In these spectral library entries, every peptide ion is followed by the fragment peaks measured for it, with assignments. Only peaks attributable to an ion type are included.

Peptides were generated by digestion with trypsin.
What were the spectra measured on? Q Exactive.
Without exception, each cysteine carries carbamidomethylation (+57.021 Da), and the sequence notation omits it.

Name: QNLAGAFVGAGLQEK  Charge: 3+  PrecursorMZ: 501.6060
101.071; 18% a1+
102.056; 2% imm E
120.081; 100% imm F
129.066; 8% AG internal
129.103; 27% y1-H2O+
130.087; 7% y1-NH3+
143.118; 13% GL-CO internal
147.113; 12% y1+
157.098; 2% VG internal
171.113; 6% GL internal
186.088; 7% GAG internal
200.103; 2% AGA internal
200.140; 3% NL-CO internal
219.150; 4% FV-CO internal
225.098; 8% b2-H2O+
226.083; 4% b2-NH3+
228.135; 6% NL internal
240.097; 5% QE-H2O internal
242.150; 8% LQ internal
243.109; 11% b2+
247.146; 2% FV internal
258.108; 6% QE internal
258.145; 8% y2-H2O+
276.133; 2% GAF internal
276.158; 6% y2+
299.172; 14% NLA internal
338.182; 2% b3-H2O+
339.168; 10% b3-NH3+
356.195; 10% b3+
386.205; 10% y3-H2O+
387.188; 18% y3-NH3+
399.235; 2% a4+
404.217; 6% y3+
409.222; 3% b4-H2O+
410.203; 17% b4-NH3+
427.232; 4% b4+
467.225; 14% b5-NH3+
484.250; 4% b5+
517.301; 3% y4+
537.277; 2% b6-H2O+
538.261; 7% b6-NH3+
555.291; 15% b6+
574.320; 24% y5+
645.356; 8% y6+
684.356; 4% b7-H2O+
685.333; 5% b7-NH3+
702.377; 47% y7+
801.445; 4% y8+
Posterior probability: 99%

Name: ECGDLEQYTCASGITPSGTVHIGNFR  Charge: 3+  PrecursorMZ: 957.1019
102.056; 2% a1+
110.072; 6% imm H
120.081; 2% imm F
133.043; 8% imm C(cam)
136.076; 9% imm Y
175.119; 2% y1+
201.123; 1% TV internal
204.080; 1% CA-CO internal
215.139; 2% IT internal
229.119; 1% DL internal
232.075; 3% CA internal
240.098; 1% EQ-H2O internal
242.113; 1% PSG internal
243.133; 1% LE internal
258.108; 3% EQ internal
258.145; 2% SGI internal
262.085; 3% a2+
272.070; 14% b2-H2O+
286.141; 1% GDL internal
290.080; 2% b2+
292.130; 1% QY internal
319.105; 2% a3+
322.187; 2% y2+
329.090; 10% b3-H2O+
333.087; 10% CGD internal
359.189; 2% SGIT internal
371.192; 2% LEQ internal
444.118; 34% b4-H2O+
462.127; 2% b4+
493.252; 23% y4+
557.204; 7% b5-H2O+
579.292; 3% PSGTVH internal
606.342; 13% y5+
686.248; 5% b6-H2O+
704.268; 3% b6+
743.396; 19% y6+
814.296; 2% b7-H2O+
832.316; 3% b7+
842.460; 5% y7+
1000.524; 6% y9+
1019.484; 2% y19++
1087.562; 5% y10+
1166.586; 3% y11-H2O+
1184.617; 100% y11+
1268.648; 2% y12-NH3+
1285.663; 42% y12+
1455.763; 8% y14+
1542.788; 4% y15+
Posterior probability: 99%

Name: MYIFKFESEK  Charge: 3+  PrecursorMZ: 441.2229
104.053; 59% imm M
120.081; 66% imm F
129.103; 82% y1-H2O+
130.087; 18% y1-NH3+
136.076; 100% imm Y
147.113; 23% y1+
189.088; 3% ES-CO internal
199.072; 2% ES-H2O internal
217.082; 5% ES internal
233.165; 15% IF-CO internal
249.125; 5% FE-CO internal
249.161; 40% YI-CO internal
258.142; 7% y2-H2O+
261.161; 1% IF internal
267.117; 56% a2+
276.169; 9% FK internal
277.119; 12% FE internal
277.155; 6% YI internal
295.112; 7% b2+
345.177; 2% y3-H2O+
346.138; 3% FES-H2O internal
363.188; 24% y3+
364.150; 4% FES internal
423.239; 4% FKF internal
457.734; 3% y7++
474.221; 9% y4-H2O+
492.234; 15% y4+
514.276; 1% y8++
552.284; 1% FKFE internal
621.288; 10% y5-H2O+
639.300; 52% y5+
749.380; 3% y6-H2O+
767.396; 35% y6+
914.465; 34% y7+
Posterior probability: 99%